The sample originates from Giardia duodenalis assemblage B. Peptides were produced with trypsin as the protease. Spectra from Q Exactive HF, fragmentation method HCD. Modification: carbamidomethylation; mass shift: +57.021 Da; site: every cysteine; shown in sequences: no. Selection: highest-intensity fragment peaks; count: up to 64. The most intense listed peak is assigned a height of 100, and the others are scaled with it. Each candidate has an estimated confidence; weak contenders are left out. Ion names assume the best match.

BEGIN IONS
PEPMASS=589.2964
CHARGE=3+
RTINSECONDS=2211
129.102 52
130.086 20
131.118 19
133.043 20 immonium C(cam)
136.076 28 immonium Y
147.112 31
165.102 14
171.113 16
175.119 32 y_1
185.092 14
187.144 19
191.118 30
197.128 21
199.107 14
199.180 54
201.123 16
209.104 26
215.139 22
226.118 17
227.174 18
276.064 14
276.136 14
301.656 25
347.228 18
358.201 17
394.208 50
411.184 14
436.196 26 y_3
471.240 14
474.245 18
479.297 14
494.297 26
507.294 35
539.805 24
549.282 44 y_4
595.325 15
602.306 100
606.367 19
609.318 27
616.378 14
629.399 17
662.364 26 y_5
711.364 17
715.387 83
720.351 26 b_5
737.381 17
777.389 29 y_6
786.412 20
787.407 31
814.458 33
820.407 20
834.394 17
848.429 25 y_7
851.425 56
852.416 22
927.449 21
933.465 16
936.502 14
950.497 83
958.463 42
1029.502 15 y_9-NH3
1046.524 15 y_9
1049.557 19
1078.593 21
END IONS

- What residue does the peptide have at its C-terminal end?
  Residue: arginine (R).

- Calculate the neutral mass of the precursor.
  1764.867 Da, obtained as 3 × (m/z − 1.00728).

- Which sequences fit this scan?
  KWNYQPTADILCTR (confidence 99%)

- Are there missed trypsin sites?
  missed=1; after K1.

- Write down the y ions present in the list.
  y1, y3, y4, y5, y6, y7 and y9.